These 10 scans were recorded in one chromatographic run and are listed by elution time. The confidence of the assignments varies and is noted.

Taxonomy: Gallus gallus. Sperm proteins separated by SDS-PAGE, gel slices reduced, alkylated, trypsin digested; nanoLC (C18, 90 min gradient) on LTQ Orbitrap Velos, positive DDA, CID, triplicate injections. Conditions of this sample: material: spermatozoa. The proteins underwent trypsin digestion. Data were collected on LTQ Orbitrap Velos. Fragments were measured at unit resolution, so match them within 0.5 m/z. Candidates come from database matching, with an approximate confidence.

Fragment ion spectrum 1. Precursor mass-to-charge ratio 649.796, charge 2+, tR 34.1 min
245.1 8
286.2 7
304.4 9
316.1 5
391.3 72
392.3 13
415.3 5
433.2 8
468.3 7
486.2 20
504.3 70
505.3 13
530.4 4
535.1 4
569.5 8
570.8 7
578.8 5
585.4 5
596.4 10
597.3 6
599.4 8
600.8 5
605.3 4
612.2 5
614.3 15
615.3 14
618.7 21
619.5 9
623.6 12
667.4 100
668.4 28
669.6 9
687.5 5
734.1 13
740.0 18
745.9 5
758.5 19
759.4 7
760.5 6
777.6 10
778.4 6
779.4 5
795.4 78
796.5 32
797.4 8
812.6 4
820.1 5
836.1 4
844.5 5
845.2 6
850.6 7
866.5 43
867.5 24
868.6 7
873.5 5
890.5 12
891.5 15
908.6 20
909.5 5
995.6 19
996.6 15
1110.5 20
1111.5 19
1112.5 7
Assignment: TSDEAQYLSER (confidence 99%)
Modifications: none; Formula: C53H83N15O23; Protein's organism: Gallus gallus; Measured neutral mass: 1297.577 Da
Identified fragments: 304.4 = y2 or b3; 391.3 = y3; 392.3 = y3 13C; 415.3 = b4-18; 433.2 = b4; 486.2 = b5-18; 504.3 = b5 or y4; 599.4 = y10^2+; 614.3 = b6-18; 667.4 = y5; 668.4 = y5 13C; 795.4 = y6; 796.5 = y6 13C; 866.5 = y7; 867.5 = y7 13C; 890.5 = b8-18; 891.5 = b8-17; 908.6 = b8; 909.5 = b8 13C; 995.6 = y8; 996.6 = y8 13C; 1110.5 = y9

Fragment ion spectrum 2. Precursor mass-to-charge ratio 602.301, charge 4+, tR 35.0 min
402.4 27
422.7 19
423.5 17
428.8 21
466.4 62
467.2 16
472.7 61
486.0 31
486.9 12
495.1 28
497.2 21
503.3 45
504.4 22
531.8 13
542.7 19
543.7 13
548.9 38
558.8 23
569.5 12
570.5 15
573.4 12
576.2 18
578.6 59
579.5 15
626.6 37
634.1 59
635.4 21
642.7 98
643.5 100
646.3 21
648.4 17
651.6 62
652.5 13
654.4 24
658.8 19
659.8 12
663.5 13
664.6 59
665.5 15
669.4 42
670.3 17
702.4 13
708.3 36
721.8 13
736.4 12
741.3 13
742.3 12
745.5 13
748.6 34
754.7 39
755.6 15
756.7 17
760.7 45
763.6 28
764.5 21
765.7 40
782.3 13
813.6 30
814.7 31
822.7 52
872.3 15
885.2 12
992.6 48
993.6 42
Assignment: KGTEFTVNDLQGKTSC[Carbamidomethyl]HTGLGR (confidence 99%)
Modifications: carbamidomethylation on C16; Formula: C100H164N32O35S; Measured neutral mass: 2405.175 Da
Identified fragments: 402.4 = y4; 472.7 = y13^3+; 495.1 = y9^2+; 497.2 = b9^2+; 503.3 = y5; 548.9 = y15^3+; 651.6 = y12^2+; 664.6 = b6 or y18^3+; 669.4 = b18^3+; 708.3 = y13^2+; 745.5 = b7-18; 760.7 = b14^2+; 763.6 = b7; 765.7 = y14^2+; 822.7 = y15^2+; 872.3 = y16^2+; 992.6 = b9

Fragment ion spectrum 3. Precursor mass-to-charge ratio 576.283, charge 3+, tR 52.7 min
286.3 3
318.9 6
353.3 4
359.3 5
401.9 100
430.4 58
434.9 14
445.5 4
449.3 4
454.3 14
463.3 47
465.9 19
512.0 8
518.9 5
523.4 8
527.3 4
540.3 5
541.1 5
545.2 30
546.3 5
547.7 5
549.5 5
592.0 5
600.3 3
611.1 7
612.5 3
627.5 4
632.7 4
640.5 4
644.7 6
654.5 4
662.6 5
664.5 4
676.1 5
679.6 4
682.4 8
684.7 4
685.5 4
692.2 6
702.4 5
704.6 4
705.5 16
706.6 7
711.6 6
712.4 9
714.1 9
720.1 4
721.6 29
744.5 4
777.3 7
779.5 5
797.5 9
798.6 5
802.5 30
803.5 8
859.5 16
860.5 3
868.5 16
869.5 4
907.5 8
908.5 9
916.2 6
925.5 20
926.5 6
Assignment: ERPWLDAGPC[Carbamidomethyl]DAALR (confidence 99%)
Modifications: carbamidomethylation on C10; Formula: C74H115N23O23S; Measured neutral mass: 1725.827 Da
Identified fragments: 286.3 = b2; 359.3 = y3; 401.9 = y7^2+; 430.4 = y4; 434.9 = b7^2+; 454.3 = b8-18^2+; 463.3 = b8^2+; 465.9 = y9^2+; 512.0 = b9^2+; 523.4 = y10^2+; 545.2 = y5; 546.3 = y5 13C; 682.4 = b5; 705.5 = y6; 706.6 = y6 13C; 721.6 = y13^2+; 779.5 = b6-18; 797.5 = b6; 798.6 = b6 13C; 802.5 = y7; 803.5 = y7 13C; 859.5 = y8; 860.5 = y8 13C; 868.5 = b7; 869.5 = b7 13C; 907.5 = b8-18; 925.5 = b8; 926.5 = b8 13C

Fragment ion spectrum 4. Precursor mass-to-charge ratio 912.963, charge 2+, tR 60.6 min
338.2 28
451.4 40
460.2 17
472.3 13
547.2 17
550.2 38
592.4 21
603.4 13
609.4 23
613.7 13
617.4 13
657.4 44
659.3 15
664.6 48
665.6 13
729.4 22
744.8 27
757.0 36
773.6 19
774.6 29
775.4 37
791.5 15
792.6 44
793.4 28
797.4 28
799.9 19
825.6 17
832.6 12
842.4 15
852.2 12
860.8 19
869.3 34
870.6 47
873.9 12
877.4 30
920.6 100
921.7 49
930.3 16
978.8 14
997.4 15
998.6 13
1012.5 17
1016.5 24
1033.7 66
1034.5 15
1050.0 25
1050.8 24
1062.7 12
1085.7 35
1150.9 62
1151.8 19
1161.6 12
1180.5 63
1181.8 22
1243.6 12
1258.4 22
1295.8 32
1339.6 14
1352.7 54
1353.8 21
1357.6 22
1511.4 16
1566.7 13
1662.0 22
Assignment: INSGTGDFIQQNVIYR (confidence 99%)
Modifications: none; Formula: C80H125N23O26; Protein's organism: Gallus gallus; Measured neutral mass: 1823.911 Da
Identified fragments: 338.2 = y2; 451.4 = y3; 550.2 = y4; 617.4 = a7; 664.6 = y5; 665.6 = y5 13C; 774.6 = y6-18 or b8-18; 775.4 = b8-17 or y6-17; 792.6 = y6; 793.4 = y6 13C; 920.6 = y7; 921.7 = y7 13C; 1016.5 = b10-17; 1033.7 = y8; 1034.5 = y8 13C; 1161.6 = b11; 1180.5 = y9; 1295.8 = y10; 1352.7 = y11; 1353.8 = y11 13C

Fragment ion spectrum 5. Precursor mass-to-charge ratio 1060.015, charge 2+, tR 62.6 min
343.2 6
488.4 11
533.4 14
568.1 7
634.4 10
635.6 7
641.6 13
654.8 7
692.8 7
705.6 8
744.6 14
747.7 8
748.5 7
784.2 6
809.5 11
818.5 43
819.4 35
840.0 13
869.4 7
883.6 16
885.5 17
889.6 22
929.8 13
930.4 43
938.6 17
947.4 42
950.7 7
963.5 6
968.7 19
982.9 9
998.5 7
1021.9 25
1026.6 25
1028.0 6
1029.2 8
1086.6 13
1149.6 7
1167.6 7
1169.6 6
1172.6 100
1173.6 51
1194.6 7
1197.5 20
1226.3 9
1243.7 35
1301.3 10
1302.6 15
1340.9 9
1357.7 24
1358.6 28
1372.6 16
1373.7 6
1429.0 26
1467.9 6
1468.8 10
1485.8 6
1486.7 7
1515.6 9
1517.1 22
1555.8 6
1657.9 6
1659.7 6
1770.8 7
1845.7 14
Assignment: AIM[Oxidation]QSGSANAPWAAITASEAR (confidence 99%)
Modifications: oxidation on M3; Formula: C89H143N27O31S; Protein's organism: Gallus gallus; Measured neutral mass: 2118.015 Da
Identified fragments: 533.4 = y5; 634.4 = y6; 818.5 = y8; 885.5 = y18-18^2+; 889.6 = y9; 930.4 = b10-17; 947.4 = b10; 1026.6 = b11-18; 1172.6 = y11; 1173.6 = y11 13C; 1243.7 = y12; 1357.7 = y13; 1372.6 = b14; 1373.7 = b14 13C; 1467.9 = b15-18; 1468.8 = b15-17; 1485.8 = b15; 1486.7 = b15 13C; 1555.8 = y16-17; 1657.9 = b17; 1659.7 = y17; 1770.8 = y18-17

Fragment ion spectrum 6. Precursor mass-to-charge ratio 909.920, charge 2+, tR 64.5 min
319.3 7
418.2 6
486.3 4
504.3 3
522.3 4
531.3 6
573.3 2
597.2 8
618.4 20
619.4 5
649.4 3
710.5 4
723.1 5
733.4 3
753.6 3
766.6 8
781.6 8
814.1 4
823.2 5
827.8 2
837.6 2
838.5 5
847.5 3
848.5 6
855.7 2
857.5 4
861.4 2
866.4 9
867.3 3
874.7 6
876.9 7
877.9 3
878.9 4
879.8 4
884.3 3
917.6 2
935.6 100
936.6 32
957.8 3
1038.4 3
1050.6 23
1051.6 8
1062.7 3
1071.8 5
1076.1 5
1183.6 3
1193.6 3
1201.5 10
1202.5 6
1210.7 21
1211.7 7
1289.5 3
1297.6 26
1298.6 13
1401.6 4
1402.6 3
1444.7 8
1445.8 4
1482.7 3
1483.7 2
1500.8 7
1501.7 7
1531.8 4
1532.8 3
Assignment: SSLSFSC[Carbamidomethyl]DPGYSLVGSR (confidence 99%)
Modifications: carbamidomethylation on C7; Formula: C77H119N21O28S; Protein's organism: Gallus gallus; Measured neutral mass: 1817.825 Da
Identified fragments: 319.3 = y3; 418.2 = y4; 504.3 = b5-18; 522.3 = b5; 531.3 = y5; 618.4 = y6; 619.4 = y6 13C; 649.4 = y12^2+; 766.6 = y14^2+; 781.6 = y7; 838.5 = y8; 866.4 = b8-18 or y16^2+; 884.3 = b8; 917.6 = y9-18; 935.6 = y9; 936.6 = y9 13C; 1038.4 = b10; 1050.6 = y10; 1051.6 = y10 13C; 1183.6 = b11-18; 1193.6 = y11-17; 1201.5 = b11; 1202.5 = b11 13C; 1210.7 = y11; 1211.7 = y11 13C; 1297.6 = y12; 1298.6 = y12 13C; 1401.6 = b13; 1402.6 = b13 13C; 1444.7 = y13; 1445.8 = y13 13C; 1482.7 = b14-18; 1483.7 = b14-18 13C; 1500.8 = b14; 1501.7 = b14 13C; 1531.8 = y14; 1532.8 = y14 13C

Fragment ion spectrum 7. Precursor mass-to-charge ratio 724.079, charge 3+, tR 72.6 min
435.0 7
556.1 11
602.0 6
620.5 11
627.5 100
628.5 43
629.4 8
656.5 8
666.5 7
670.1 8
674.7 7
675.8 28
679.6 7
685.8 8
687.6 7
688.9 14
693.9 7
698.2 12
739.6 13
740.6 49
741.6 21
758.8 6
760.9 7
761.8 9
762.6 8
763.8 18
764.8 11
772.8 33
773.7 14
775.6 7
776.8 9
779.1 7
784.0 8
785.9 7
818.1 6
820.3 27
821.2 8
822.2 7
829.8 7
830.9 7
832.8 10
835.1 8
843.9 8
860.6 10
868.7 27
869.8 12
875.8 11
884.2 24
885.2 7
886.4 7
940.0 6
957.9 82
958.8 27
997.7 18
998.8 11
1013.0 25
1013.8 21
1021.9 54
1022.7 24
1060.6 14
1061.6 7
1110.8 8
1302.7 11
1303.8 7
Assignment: KQFQSQLAELEKLPEILR (confidence 99%)
Modifications: none; Formula: C98H164N26O29; Protein's organism: Gallus gallus; Measured neutral mass: 2169.215 Da
Identified fragments: 435.0 = y7^2+; 556.1 = y9^2+; 620.5 = y10^2+; 627.5 = y5; 628.5 = y5 13C; 740.6 = y6; 741.6 = y6 13C; 772.8 = b13^2+; 776.8 = y13^2+; 820.3 = y14^2+; 860.6 = b7; 868.7 = y7; 869.8 = y7 13C; 884.2 = y15^2+; 957.9 = y16^2+; 997.7 = y8; 1021.9 = y17^2+; 1060.6 = b9; 1061.6 = b9 13C; 1110.8 = y9; 1302.7 = b11; 1303.8 = b11 13C

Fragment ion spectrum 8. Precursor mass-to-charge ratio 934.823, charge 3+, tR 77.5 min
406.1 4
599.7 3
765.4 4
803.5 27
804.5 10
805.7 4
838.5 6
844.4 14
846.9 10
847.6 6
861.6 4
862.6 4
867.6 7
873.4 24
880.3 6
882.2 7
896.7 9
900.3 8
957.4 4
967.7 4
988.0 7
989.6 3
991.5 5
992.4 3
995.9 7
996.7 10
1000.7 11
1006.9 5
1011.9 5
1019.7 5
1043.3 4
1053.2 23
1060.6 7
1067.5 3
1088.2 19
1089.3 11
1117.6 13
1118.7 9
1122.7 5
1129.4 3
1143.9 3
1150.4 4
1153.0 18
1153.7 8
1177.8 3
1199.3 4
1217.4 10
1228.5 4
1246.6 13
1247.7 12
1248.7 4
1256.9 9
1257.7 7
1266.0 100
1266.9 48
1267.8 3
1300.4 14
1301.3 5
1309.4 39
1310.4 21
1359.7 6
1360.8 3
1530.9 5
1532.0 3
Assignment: GKSPEEALQAVYGLIEGKEPSNVGTTK (confidence 99%)
Modifications: none; Formula: C122H200N32O43; Protein's organism: Gallus gallus; Measured neutral mass: 2801.447 Da
Identified fragments: 406.1 = y4; 765.4 = y15^2+; 803.5 = y8; 804.5 = y8 13C; 844.4 = y24^3+; 846.9 = y16^2+; 873.4 = y25^3+; 896.7 = y17^2+; 995.9 = y19^2+; 1000.7 = b19^2+; 1060.6 = y10; 1088.2 = y21^2+; 1117.6 = y11; 1118.7 = y11 13C; 1153.0 = y22^2+; 1199.3 = b23^2+; 1217.4 = y23^2+; 1246.6 = y12; 1247.7 = y12 13C; 1266.0 = y24^2+; 1300.4 = y25-18^2+; 1309.4 = y25^2+; 1359.7 = y13; 1360.8 = y13 13C

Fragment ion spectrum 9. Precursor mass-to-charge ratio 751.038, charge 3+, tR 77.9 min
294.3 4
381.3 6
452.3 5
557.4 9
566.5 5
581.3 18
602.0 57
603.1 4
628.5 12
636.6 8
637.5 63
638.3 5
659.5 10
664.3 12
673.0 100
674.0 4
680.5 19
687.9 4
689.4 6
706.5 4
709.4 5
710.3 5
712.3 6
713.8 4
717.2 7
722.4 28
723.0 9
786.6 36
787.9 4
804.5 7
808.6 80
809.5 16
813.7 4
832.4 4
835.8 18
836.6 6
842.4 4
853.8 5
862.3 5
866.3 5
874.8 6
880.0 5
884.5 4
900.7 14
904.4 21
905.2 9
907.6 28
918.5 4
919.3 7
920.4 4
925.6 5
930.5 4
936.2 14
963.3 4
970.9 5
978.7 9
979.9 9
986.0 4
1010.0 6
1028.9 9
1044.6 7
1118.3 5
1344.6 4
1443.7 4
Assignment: LTSLNC[Carbamidomethyl]DPTEAAAVGAVEASFK (confidence 99%)
Modifications: carbamidomethylation on C6; Formula: C96H155N25O35S; Protein's organism: Gallus gallus; Measured neutral mass: 2250.092 Da
Identified fragments: 294.3 = y2; 381.3 = y3; 452.3 = y4; 581.3 = y5; 602.0 = b11^2+; 628.5 = b12-18^2+; 637.5 = b12^2+; 673.0 = b13^2+; 680.5 = y6; 689.4 = b6; 722.4 = b14^2+; 786.6 = b16^2+; 804.5 = b7; 808.6 = y8; 809.5 = y8 13C; 835.8 = b17^2+; 862.3 = y17^2+; 884.5 = b8-17; 900.7 = b18^2+; 907.6 = y9; 919.3 = y18^2+; 936.2 = b19^2+; 978.7 = y10; 979.9 = b20^2+; 1344.6 = b13; 1443.7 = b14

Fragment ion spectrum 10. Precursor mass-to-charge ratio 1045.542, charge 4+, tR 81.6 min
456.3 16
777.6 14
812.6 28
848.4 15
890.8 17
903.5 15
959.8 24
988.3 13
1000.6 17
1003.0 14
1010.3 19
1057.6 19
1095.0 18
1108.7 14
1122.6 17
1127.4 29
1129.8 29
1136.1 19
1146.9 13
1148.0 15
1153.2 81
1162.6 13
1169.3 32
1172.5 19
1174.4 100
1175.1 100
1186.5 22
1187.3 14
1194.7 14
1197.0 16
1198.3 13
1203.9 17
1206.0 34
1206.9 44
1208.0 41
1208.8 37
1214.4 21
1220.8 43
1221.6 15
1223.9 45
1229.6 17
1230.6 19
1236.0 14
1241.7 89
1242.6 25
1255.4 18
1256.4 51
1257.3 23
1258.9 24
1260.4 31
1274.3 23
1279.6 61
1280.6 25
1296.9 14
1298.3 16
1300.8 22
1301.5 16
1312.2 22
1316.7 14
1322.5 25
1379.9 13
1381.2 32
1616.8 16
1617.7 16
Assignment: [Acetyl]-GFAVLLFRFVQPARSVTNVVYFVC[Carbamidomethyl]SPAFM[Oxidation]VAASENVK (confidence 50%); something unlisted (confidence 50%)
Measured neutral mass: 4178.139 Da
Identified fragments: 1122.6 = b20^2+; 1175.1 = y21^2+; 1255.4 = y33^3+; 1274.3 = b34^3+; 1279.6 = y12; 1280.6 = y12 13C; 1312.2 = b35^3+ or y35^3+